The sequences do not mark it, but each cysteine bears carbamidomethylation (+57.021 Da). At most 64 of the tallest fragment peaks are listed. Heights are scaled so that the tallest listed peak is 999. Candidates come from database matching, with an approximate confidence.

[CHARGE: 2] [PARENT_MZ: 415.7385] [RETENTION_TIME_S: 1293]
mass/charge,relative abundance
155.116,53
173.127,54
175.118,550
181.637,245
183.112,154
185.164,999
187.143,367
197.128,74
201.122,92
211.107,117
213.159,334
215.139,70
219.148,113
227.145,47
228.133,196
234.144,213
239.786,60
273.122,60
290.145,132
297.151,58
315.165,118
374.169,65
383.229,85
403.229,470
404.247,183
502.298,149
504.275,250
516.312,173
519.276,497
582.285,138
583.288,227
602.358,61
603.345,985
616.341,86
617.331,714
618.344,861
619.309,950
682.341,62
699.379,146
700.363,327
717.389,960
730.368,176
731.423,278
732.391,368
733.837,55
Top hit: INSLLDR - 0.99
Calculated mass: 829.4658 Da | Precursor mass error: -4.0 ppm | Matched intensity: 35% | Taxon: Saccharomyces cerevisiae
Ions assigned: {"y1": 175.118, "y2": 290.145, "y3": 403.229, "y4": 516.312, "y5": 603.345, "y6": 717.389, "b2": 228.133, "b3": 315.165, "y2-NH3": 273.122, "y6-H2O": 699.379, "y6-NH3": 700.363, "b2-NH3": 211.107, "b3-H2O": 297.151}

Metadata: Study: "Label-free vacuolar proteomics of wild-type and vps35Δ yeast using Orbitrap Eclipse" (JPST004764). Species of origin: Saccharomyces cerevisiae. Conditions of this sample: strain: BY4741; material: isolated vacuoles; genotype: vps35 deletion; time: stationary phase. Protease: trypsin. Data were collected with HCD fragmentation on Orbitrap Eclipse.